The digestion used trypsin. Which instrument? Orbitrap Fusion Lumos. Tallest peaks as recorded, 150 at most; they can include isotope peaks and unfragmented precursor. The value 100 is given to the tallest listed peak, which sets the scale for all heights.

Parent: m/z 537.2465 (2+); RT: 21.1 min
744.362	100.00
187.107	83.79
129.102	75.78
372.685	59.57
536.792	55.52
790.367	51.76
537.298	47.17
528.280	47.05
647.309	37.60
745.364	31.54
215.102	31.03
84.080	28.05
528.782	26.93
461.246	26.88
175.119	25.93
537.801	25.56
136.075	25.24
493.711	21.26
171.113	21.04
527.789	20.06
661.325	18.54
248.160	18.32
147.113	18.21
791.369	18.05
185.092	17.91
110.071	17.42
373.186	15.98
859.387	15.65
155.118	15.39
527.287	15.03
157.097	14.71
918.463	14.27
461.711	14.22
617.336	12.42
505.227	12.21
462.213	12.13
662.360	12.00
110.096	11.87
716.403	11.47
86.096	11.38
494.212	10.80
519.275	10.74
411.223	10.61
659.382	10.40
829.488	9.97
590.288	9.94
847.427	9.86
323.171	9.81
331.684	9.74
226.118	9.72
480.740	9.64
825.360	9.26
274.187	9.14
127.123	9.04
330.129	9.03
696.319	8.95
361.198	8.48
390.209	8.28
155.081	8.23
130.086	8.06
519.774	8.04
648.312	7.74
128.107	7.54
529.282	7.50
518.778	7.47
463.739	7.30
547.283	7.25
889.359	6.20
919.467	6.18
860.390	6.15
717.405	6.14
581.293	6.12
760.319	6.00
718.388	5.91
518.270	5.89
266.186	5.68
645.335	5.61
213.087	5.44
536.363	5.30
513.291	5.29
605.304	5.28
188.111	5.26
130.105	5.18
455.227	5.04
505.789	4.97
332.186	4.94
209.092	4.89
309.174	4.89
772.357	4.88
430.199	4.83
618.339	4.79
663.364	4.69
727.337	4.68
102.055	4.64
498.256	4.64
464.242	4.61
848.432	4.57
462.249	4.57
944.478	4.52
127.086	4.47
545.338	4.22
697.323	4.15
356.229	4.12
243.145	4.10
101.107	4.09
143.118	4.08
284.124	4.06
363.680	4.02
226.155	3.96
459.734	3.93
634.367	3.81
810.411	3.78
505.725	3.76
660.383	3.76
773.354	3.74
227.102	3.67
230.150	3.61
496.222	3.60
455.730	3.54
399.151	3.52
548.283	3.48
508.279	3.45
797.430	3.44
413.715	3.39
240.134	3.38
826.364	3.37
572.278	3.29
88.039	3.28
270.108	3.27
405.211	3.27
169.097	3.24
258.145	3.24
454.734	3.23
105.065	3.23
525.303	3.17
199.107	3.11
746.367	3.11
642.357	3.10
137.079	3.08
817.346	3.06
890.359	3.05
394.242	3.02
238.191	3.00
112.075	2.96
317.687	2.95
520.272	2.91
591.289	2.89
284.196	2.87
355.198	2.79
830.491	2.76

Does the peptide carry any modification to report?
No, nothing to report.

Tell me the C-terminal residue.
It is arginine (R).

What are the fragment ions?
175.119: y1 | 390.209: y3 | 461.246: y4 | 590.288: y5 | 647.309: y6 | 744.362: y7 | 372.685: y7^2 | 859.387: y8 | 430.199: y8^2 | 215.102: b2 | 330.129: b3 | 572.278: y5-H2O | 727.337: y7-NH3 | 363.680: y7-H2O^2 | 88.039: a1 | 187.107: a2 | 270.108: internal-DPG | 284.124: internal-PGE | 399.151: internal-DPGE | 102.055: imm(E) | 188.111: a2 isotope | 373.186: y7^2 isotope | 462.249: y4 isotope | 591.289: y5 isotope | 648.312: y6 isotope | 745.364: y7 isotope | 746.367: y7 2nd isotope | 860.390: y8 isotope

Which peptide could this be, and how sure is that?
{"DVDPGEATNR": "99%"}

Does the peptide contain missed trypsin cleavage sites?
No, none.

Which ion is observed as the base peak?
The peak at m/z 744.362 is y7: the last 7 residues (PGEATNR), charge 1+.

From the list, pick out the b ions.
b2 and b3.